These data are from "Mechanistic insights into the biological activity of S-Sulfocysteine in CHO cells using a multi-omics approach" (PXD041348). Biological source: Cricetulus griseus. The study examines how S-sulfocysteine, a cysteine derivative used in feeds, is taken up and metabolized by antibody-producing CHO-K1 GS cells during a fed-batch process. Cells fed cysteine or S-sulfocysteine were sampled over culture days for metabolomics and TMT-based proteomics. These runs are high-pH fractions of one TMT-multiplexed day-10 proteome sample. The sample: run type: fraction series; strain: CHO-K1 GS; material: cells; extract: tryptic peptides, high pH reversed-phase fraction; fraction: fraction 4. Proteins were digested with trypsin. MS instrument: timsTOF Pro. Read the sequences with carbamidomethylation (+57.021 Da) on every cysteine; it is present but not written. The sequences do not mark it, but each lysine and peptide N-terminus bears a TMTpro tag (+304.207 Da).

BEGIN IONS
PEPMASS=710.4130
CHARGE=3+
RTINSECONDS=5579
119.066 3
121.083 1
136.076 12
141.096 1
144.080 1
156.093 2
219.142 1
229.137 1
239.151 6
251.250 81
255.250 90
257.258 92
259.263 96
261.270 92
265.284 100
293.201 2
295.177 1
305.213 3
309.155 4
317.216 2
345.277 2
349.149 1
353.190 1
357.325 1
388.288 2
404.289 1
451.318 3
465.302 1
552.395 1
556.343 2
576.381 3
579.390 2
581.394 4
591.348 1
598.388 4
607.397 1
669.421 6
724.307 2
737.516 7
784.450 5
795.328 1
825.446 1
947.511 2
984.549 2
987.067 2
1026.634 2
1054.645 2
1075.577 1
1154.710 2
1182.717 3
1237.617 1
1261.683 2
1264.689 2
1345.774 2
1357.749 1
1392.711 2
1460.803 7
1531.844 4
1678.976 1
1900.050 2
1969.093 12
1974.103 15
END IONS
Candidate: KPGYGAYDAFK
Assignment confidence: 0.90
Calculated monoisotopic mass: 2128.2139 Da
Mass error: +1.6 ppm
Matched intensity: 10%
Backbone bonds with an ion: 8 of 10
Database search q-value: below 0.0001
Protein match: Eukaryotic translation initiation factor 2 subunit 1 (Eif2s1, G3H1M4)
Location: 144-154
Measured neutral mass: 2128.217 Da
Order taken from the database: P2-Y4
Fragment assignments:
136.08 immonium Y
305.21 whole tag
451.32 y1
556.34 b5++
598.39 y2
669.42 y3
737.52 b1
784.45 y4
947.51 y5
1054.65 b4
1075.58 y7
1154.71 a6
1182.72 b6
1345.77 b7
1392.71 y10
1460.80 b8
1531.84 b9